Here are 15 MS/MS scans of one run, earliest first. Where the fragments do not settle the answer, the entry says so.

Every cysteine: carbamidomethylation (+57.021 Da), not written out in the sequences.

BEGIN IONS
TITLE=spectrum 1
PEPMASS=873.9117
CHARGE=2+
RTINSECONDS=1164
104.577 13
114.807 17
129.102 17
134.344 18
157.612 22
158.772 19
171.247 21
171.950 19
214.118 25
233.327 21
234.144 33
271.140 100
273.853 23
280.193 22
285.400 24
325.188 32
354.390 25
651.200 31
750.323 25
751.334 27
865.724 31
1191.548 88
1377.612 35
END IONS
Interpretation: VNGVADPDTKDNSAESK
Estimated probability: 0.90
Not ruled out: n/a
Identified fragments: 234.144 y2+, 750.323 y7+, 1191.548 y11+, 1377.612 y13+, 214.118 b2+, 271.140 b3+, 129.102 y1-H2O+

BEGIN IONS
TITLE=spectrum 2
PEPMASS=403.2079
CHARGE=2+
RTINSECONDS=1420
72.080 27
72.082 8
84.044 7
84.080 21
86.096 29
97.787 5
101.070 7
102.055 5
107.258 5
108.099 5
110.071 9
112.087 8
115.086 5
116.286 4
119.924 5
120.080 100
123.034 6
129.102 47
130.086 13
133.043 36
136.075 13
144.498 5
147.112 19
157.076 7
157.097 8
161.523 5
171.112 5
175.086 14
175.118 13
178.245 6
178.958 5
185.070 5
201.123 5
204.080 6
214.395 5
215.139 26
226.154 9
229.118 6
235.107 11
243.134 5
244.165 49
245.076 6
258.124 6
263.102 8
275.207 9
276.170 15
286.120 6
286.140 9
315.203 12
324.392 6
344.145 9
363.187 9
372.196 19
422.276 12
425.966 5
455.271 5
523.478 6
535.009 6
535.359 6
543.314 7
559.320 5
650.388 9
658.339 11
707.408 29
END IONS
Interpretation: FDEVAPK
Estimated probability: 0.98
Not ruled out: n/a
Identified fragments: 147.112 y1+, 244.165 y2+, 315.203 y3+, 543.314 y5+, 658.339 y6+, 263.102 b2+, 129.102 y1-H2O+, 130.086 y1-NH3+, 226.154 y2-H2O+, 235.107 a2+, 344.145 internal DEV, 72.080 immonium V, 84.044 immonium E-H2O, 84.080 immonium K-NH3, 102.055 immonium E, 120.080 immonium F
Further peaks fit a co-eluting peptide: VGDIFKK [z=2] - 157.097 b2+, 275.207 y2+, 422.276 y3+, 535.359 y4+, 650.388 y5+, 707.408 y6+

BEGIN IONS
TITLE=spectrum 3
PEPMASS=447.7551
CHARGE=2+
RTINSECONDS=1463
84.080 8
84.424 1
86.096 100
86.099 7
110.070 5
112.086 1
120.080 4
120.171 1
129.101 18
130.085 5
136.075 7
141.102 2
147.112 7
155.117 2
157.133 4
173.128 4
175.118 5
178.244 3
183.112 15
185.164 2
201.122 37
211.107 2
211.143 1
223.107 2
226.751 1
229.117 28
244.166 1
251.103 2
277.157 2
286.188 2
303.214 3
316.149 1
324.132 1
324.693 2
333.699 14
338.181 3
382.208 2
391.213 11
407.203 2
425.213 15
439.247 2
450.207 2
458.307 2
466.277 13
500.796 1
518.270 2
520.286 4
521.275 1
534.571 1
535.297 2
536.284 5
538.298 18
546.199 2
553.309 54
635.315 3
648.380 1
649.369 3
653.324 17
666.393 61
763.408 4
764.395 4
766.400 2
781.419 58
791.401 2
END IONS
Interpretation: LDLSYRK
Estimated probability: 0.99
Not ruled out: n/a
Identified fragments: 147.112 y1+, 303.214 y2+, 466.277 y3+, 553.309 y4+, 277.157 y4++, 666.393 y5+, 333.699 y5++, 781.419 y6+, 391.213 y6++, 229.117 b2+, 129.101 y1-H2O+, 130.085 y1-NH3+, 286.188 y2-NH3+, 535.297 y4-H2O+, 536.284 y4-NH3+, 648.380 y5-H2O+, 649.369 y5-NH3+, 324.693 y5-H2O++, 763.408 y6-H2O+, 764.395 y6-NH3+, 382.208 y6-H2O++, 211.107 b2-H2O+, 201.122 a2+, 223.107 internal SY-CO, 251.103 internal SY, 316.149 internal DLS, 407.203 internal SYR, 520.286 internal LSYR, 84.080 immonium K-NH3, 86.096 immonium L/I, 112.086 immonium R-NH3, 136.075 immonium Y

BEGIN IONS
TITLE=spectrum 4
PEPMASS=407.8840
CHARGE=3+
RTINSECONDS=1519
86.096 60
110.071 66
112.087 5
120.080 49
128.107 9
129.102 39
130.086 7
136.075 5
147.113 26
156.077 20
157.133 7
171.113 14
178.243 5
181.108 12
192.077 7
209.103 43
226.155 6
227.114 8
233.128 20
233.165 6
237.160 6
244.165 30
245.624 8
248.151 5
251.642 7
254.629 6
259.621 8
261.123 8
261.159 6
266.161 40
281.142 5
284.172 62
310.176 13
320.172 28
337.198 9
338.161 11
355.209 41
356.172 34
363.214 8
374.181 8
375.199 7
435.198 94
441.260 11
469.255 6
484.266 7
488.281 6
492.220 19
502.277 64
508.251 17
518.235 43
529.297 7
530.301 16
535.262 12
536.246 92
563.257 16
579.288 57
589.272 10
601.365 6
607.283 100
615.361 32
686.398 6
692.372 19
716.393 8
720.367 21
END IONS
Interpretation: RYDTALFAHK
Estimated probability: 0.99
Not ruled out: n/a
Identified fragments: 147.113 y1+, 284.172 y2+, 355.209 y3+, 502.277 y4+, 251.642 y4++, 615.361 y5+, 686.398 y6+, 320.172 b2+, 435.198 b3+, 536.246 b4+, 607.283 b5+, 720.367 b6+, 129.102 y1-H2O+, 130.086 y1-NH3+, 266.161 y2-H2O+, 337.198 y3-H2O+, 484.266 y4-H2O+, 518.235 b4-H2O+, 259.621 b4-H2O++, 589.272 b5-H2O+, 508.251 a4+, 579.288 a5+, 692.372 a6+, 181.108 internal AH-CO, 209.103 internal AH, 233.165 internal LF-CO, 261.159 internal LF, 356.172 internal FAH, 469.255 internal LFAH, 86.096 immonium L/I, 110.071 immonium H, 112.087 immonium R-NH3, 120.080 immonium F, 136.075 immonium Y
Further peaks fit a co-eluting peptide: VDLINNK [z=2] - 375.199 y3+, 488.281 y4+, 601.365 y5+, 716.393 y6+

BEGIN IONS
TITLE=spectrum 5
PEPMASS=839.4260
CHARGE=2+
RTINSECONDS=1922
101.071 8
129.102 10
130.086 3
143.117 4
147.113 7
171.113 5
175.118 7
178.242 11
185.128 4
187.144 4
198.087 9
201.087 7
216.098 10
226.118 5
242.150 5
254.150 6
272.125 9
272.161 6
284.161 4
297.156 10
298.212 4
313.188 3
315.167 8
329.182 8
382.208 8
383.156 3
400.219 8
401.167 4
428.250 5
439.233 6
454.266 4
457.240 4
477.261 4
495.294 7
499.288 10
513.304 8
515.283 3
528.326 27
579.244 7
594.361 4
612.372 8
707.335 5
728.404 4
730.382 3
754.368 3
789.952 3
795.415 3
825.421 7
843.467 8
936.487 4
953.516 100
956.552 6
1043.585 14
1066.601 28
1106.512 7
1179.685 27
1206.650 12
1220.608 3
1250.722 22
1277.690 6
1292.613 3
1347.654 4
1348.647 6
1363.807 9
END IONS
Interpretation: EAAEAYSILSDPQKR
Estimated probability: 0.99
Not ruled out: n/a
Identified fragments: 175.118 y1+, 528.326 y4+, 730.382 y6+, 843.467 y7+, 956.552 y8+, 1043.585 y9+, 1206.650 y10+, 1277.690 y11+, 201.087 b2+, 272.125 b3+, 401.167 b4+, 383.156 b4-H2O+, 101.071 immonium Q
Further peaks fit a co-eluting peptide: VSQLALLPQGRPEAAK [z=2] - 147.113 y1+, 315.167 b3+, 428.250 b4+, 499.288 b5+, 515.283 y5+, 612.372 b6+, 728.404 y7+, 953.516 y9+, 1066.601 y10+, 1179.685 y11+, 1250.722 y12+, 1363.807 y13+

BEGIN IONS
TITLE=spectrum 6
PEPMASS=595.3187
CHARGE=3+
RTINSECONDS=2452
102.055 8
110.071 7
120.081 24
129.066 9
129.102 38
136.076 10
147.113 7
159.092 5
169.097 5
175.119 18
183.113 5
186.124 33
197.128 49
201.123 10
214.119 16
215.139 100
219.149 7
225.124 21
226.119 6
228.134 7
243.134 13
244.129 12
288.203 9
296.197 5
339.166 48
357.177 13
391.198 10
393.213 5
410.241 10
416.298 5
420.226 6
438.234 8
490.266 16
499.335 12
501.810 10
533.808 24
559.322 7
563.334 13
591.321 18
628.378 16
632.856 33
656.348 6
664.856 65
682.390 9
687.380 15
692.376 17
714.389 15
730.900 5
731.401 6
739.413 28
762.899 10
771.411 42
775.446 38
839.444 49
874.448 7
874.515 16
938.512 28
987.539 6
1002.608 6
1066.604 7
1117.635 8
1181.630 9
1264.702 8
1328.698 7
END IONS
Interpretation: EINVFDKVFEM(ox)KLR
Estimated probability: 0.99
Not ruled out: n/a
Identified fragments: 175.119 y1+, 288.203 y2+, 416.298 y3+, 563.334 y4+, 692.376 y5+, 839.444 y6+, 420.226 y6++, 938.512 y7+, 1066.604 y8+, 533.808 y8++, 1181.630 y9+, 591.321 y9++, 1328.698 y10+, 664.856 y10++, 714.389 y11++, 771.411 y12++, 243.134 b2+, 357.177 b3+, 499.335 y4-CH4SO+, 628.378 y5-CH4SO+, 775.446 y6-CH4SO+, 874.515 y7-CH4SO+, 1002.608 y8-CH4SO+, 501.810 y8-CH4SO++, 1117.635 y9-CH4SO+, 559.322 y9-CH4SO++, 1264.702 y10-CH4SO+, 632.856 y10-CH4SO++, 656.348 y10-NH3++, 682.390 y11-CH4SO++, 739.413 y12-CH4SO++, 762.899 y12-NH3++, 225.124 b2-H2O+, 339.166 b3-H2O+, 438.234 b4-H2O+, 102.055 a1+, 215.139 a2+, 186.124 internal NV-CO, 214.119 internal NV, 228.134 internal IN, 244.129 internal DK, 391.198 internal FDK, 490.266 internal VFDK, 120.081 immonium F

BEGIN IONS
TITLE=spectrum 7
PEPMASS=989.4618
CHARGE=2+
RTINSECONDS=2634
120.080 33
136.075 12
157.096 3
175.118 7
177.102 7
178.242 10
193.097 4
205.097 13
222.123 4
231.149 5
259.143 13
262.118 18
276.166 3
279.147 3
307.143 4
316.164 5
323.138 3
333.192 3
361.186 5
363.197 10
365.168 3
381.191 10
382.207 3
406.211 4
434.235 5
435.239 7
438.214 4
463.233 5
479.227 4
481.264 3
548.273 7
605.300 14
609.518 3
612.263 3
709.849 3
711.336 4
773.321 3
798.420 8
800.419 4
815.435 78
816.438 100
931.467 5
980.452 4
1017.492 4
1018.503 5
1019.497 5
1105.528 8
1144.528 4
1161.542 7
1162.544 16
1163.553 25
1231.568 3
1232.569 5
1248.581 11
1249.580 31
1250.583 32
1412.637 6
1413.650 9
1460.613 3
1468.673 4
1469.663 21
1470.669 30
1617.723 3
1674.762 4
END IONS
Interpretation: VGFGFGYSSSSSPLGNASTR
Estimated probability: 0.90
Not ruled out: n/a
Identified fragments: 175.118 y1+, 276.166 y2+, 363.197 y3+, 434.235 y4+, 548.273 y5+, 605.300 y6+, 815.435 y8+, 1163.553 y12+, 1250.583 y13+, 1413.650 y14+, 1470.669 y15+, 1617.723 y16+, 1674.762 y17+, 157.096 b2+, 361.186 b4+, 259.143 y2-NH3+, 798.420 y8-NH3+, 1232.569 y13-H2O+, 1412.637 b15-H2O+, 333.192 a4+, 980.452 prec-H2O++, 177.102 internal GF-CO, 205.097 internal GF, 262.118 internal GFG, 382.207 internal PLGN, 120.080 immonium F, 136.075 immonium Y

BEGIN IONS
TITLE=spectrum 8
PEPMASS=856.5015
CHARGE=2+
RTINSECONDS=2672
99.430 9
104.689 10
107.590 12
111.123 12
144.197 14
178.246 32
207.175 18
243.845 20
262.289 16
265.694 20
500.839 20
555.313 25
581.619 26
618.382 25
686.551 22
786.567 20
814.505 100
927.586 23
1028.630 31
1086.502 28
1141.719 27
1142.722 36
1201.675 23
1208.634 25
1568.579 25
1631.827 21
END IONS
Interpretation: ATNGQVLTIPVGTTVLK
Estimated probability: 0.90
Not ruled out: n/a
Identified fragments: 618.382 y6+, 814.505 y8+, 927.586 y9+, 1028.630 y10+, 1141.719 y11+, 555.313 internal PVGTTV, 1142.722 y11+ M+1

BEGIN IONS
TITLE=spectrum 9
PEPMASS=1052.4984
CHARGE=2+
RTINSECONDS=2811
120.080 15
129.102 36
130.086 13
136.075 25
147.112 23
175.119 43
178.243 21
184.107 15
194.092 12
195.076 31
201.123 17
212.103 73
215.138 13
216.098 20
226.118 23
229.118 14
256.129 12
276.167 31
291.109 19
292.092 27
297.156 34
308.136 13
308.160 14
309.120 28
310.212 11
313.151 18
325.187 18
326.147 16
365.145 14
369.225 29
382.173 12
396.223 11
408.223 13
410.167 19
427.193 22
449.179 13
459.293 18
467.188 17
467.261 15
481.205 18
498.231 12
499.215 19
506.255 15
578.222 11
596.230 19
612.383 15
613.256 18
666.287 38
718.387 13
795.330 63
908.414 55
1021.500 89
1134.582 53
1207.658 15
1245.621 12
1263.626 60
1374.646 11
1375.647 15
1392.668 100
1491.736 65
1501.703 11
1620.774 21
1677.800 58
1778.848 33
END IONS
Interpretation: NPNTGEVEEILIECTETR
Estimated probability: 0.99
Not ruled out: n/a
Identified fragments: 175.119 y1+, 276.167 y2+, 506.255 y4+, 666.287 y5+, 795.330 y6+, 908.414 y7+, 1021.500 y8+, 1134.582 y9+, 1263.626 y10+, 1392.668 y11+, 1491.736 y12+, 1620.774 y13+, 1677.800 y14+, 1778.848 y15+, 212.103 b2+, 326.147 b3+, 427.193 b4+, 613.256 b6+, 1245.621 y10-H2O+, 1374.646 y11-H2O+, 1375.647 y11-NH3+, 194.092 b2-H2O+, 195.076 b2-NH3+, 308.136 b3-H2O+, 309.120 b3-NH3+, 410.167 b4-NH3+, 467.188 b5-NH3+, 596.230 b6-NH3+, 184.107 a2+, 201.123 internal EV-CO, 216.098 internal NT, 229.118 internal EV, 313.151 internal PNT, 499.215 internal PNTGE

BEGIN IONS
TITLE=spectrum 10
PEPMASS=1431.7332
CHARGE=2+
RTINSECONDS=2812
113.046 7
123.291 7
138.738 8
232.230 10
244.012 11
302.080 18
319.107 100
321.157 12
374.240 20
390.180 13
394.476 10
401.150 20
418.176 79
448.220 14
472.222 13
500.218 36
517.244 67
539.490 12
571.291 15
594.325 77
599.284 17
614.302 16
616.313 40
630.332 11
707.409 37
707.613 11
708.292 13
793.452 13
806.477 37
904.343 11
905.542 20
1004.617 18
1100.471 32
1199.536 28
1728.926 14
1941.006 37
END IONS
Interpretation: DGM(ox)VVVLQPDGAQQM(ox)QEVVVIGYGAVK
Estimated probability: 0.60
Not ruled out: n/a
Identified fragments: 374.240 y4+, 594.325 y6+, 707.409 y7+, 806.477 y8+, 905.542 y9+, 1004.617 y10+, 1728.926 y17-CH4SO+, 1941.006 y19-CH4SO+, 302.080 b3-H2O+, 401.150 b4-H2O+, 500.218 b5-H2O+, 599.284 b6-H2O+

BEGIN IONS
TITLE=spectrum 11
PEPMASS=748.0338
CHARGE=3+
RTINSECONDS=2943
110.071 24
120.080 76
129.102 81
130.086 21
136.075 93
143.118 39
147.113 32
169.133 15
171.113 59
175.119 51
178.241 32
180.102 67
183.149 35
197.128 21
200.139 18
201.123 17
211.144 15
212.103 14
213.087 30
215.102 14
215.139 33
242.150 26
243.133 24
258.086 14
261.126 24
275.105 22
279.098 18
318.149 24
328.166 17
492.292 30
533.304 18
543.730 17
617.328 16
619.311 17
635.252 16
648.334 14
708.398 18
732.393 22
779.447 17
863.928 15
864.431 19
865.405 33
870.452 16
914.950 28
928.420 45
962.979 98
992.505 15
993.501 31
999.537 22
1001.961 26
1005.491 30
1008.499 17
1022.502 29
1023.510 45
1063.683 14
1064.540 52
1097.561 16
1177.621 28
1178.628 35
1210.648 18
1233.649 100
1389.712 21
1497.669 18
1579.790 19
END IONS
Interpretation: AVM(ox)PTFCELLAKEEDAFVR
Estimated probability: 0.99
Not ruled out: n/a
Identified fragments: 175.119 y1+, 492.292 y4+, 865.405 y7+, 993.501 y8+, 1064.540 y9+, 1177.621 y10+, 1579.790 y13+, 863.928 y14++, 962.979 y16++, 171.113 b2+, 318.149 b3+, 143.118 a2+, 635.252 internal PTFCE, 120.080 immonium F, 864.431 y14++ M+1, 1178.628 y10+ M+1

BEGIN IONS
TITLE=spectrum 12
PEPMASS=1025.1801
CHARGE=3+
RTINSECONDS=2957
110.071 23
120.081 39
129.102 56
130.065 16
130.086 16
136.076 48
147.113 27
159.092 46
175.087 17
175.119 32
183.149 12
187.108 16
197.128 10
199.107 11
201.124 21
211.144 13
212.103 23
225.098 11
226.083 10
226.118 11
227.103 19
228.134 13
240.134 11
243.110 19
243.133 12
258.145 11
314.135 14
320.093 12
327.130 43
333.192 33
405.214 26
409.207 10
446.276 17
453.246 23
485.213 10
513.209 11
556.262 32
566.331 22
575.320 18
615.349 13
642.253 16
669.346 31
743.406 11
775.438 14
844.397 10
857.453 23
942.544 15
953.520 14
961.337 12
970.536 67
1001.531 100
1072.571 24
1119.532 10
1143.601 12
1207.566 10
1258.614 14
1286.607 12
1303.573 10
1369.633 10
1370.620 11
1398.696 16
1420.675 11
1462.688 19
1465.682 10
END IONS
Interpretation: KEFPINQIPDDWEGM(ox)DAAPKSLEIWK
Estimated probability: 0.90
Not ruled out: n/a
Identified fragments: 147.113 y1+, 333.192 y2+, 446.276 y3+, 575.320 y4+, 775.438 y6+, 258.145 b2+, 405.214 b3+, 615.349 b5+, 857.453 b7+, 970.536 b8+, 129.102 y1-H2O+, 130.086 y1-NH3+, 240.134 b2-H2O+, 942.544 a8+, 320.093 internal GM(ox)D, 453.246 internal PINQ, 566.331 internal PINQI, 120.081 immonium F, 159.092 immonium W

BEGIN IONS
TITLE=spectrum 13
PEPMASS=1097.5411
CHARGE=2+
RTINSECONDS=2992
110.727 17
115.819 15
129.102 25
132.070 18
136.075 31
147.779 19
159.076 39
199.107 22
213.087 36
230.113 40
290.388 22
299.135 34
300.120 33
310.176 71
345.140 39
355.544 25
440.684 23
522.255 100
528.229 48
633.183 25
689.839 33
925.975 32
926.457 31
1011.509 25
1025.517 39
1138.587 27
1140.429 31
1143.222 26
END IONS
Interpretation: TGADPDSIDALIVTTTTPDYK
Estimated probability: 0.90
Not ruled out: n/a
Identified fragments: 310.176 y2+, 522.255 y4+, 1025.517 y9+, 1138.587 y10+, 159.076 b2+, 230.113 b3+, 345.140 b4+, 129.102 y1-H2O+, 199.107 internal TP, 213.087 internal DP, 300.120 internal PDS, 528.229 internal PDSID, 136.075 immonium Y

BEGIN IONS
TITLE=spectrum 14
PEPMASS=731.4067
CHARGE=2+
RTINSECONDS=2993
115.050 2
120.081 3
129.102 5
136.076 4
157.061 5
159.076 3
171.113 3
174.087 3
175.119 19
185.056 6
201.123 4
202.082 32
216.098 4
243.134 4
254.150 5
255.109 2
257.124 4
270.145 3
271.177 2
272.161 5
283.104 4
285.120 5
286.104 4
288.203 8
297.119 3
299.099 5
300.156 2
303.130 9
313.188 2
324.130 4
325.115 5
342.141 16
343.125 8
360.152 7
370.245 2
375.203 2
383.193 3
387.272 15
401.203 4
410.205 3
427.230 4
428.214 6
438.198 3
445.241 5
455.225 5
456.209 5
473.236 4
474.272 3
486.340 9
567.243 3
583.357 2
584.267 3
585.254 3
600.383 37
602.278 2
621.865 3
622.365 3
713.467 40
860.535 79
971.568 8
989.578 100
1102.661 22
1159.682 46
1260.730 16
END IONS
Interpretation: SNTGLEFINVVIR
Estimated probability: 0.99
Not ruled out: n/a
Identified fragments: 175.119 y1+, 288.203 y2+, 387.272 y3+, 486.340 y4+, 600.383 y5+, 713.467 y6+, 860.535 y7+, 989.578 y8+, 1102.661 y9+, 1159.682 y10+, 1260.730 y11+, 202.082 b2+, 303.130 b3+, 360.152 b4+, 473.236 b5+, 602.278 b6+, 271.177 y2-NH3+, 370.245 y3-NH3+, 583.357 y5-NH3+, 971.568 y8-H2O+, 621.865 y11-H2O++, 185.056 b2-NH3+, 285.120 b3-H2O+, 286.104 b3-NH3+, 342.141 b4-H2O+, 343.125 b4-NH3+, 455.225 b5-H2O+, 456.209 b5-NH3+, 584.267 b6-H2O+, 585.254 b6-NH3+, 174.087 a2+, 445.241 a5+, 159.076 internal TG, 171.113 internal GL, 216.098 internal NT, 243.134 internal LE, 254.150 internal TGL-H2O, 272.161 internal TGL, 300.156 internal GLE, 313.188 internal NVV, 375.203 internal FIN, 401.203 internal TGLE, 474.272 internal FINV, 120.081 immonium F, 622.365 y11-H2O++ M+1

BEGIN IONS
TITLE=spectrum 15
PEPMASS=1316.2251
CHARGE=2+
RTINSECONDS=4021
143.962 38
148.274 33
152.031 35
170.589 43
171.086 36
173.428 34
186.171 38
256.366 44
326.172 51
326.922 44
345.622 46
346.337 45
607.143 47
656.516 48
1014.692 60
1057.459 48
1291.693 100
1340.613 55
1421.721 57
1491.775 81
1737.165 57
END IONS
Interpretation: LLGGMETLLLVAEPQFASISSSLVR
Estimated probability: 0.60
Not ruled out: n/a
Identified fragments: 1291.693 y12+, 1491.775 y14+

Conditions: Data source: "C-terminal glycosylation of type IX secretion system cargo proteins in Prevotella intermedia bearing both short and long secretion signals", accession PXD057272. This sample is of Prevotella intermedia ATCC 25611 = DSM 20706 origin. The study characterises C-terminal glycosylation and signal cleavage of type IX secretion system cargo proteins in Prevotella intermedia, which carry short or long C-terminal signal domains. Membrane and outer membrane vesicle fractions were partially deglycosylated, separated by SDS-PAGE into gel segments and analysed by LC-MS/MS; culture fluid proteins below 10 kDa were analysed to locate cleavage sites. Sample conditions: strain: ATCC 25611; medium: brain-heart infusion and tryptic soy broth with hemin, vitamin K and cysteine; time: 24 h growth. Proteolysis: trypsin. Instrument of acquisition: Orbitrap Fusion Lumos.